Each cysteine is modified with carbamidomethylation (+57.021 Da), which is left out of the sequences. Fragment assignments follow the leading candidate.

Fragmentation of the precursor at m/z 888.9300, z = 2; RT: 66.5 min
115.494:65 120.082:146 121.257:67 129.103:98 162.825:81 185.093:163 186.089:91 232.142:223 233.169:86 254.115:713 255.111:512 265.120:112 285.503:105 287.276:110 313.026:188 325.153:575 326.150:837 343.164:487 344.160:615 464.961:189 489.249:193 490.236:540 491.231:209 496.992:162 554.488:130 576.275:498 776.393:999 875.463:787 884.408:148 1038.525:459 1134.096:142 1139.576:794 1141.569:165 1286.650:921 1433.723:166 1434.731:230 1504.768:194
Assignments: 232.142: y_2 +GR, 489.249: y_4 +QE, 576.275: y_5 +S, 776.393: y_7 +SL, 875.463: y_8 +V, 1038.525: y_9 +Y, 1139.576: y_10 +T, 1286.650: y_11 +F, 1433.723: y_12 +F, 1504.768: y_13 +A, 186.089: b_2 +(carb)-AA, 344.160: b_4 +SA, 491.231: b_5 +F, 255.111: b_3-H2O, 326.150: b_4-H2O, 884.408: b_8-H2O, 265.120: int TY, 120.082: imm. F, 1434.731: y_12 isotope
Matches:
1. (carb)-AASAFFTYVSLSQEGR - confident
Formula: C79H117N21O26 | Mass error: -1.4 ppm | Intensity explained: 67% | Taxon: Homo sapiens | Precursor neutral mass: 1775.845 Da | Residues the ladder does not order: A1-A2, S10-L11, Q13-E14, G15-R16

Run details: Sample: Homo sapiens. Enzymatic digestion was performed using trypsin. Dissociation method: HCD.